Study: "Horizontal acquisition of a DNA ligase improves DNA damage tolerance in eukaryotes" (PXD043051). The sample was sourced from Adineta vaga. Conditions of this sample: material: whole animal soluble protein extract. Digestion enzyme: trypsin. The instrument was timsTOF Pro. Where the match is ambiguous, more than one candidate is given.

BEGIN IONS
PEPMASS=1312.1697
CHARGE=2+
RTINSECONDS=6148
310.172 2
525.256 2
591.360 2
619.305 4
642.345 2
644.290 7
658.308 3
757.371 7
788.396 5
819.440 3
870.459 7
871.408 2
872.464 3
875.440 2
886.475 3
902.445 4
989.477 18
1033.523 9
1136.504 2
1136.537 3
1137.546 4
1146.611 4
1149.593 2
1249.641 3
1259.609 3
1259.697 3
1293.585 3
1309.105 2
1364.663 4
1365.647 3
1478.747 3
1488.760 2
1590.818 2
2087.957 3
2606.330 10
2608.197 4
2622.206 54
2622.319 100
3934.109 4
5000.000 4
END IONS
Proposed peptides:
* DIVDSGGLLYLLDIFSNGQNSNLR 90%
Molecular formula: C115H183N31O39
Theoretical neutral mass: 2622.3289 Da
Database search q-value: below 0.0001
Peaks accounted for: 310.17 b3-H2O, 644.29 b7, 757.37 b8, 788.40 y7, 870.46 b9, 902.45 y8, 989.48 y9, 1033.52 b10, 1136.54 y10, 1137.55 y10 13C, 1146.61 b11, 1249.64 y11, 1259.70 b12, 1364.66 y12, 1590.82 y14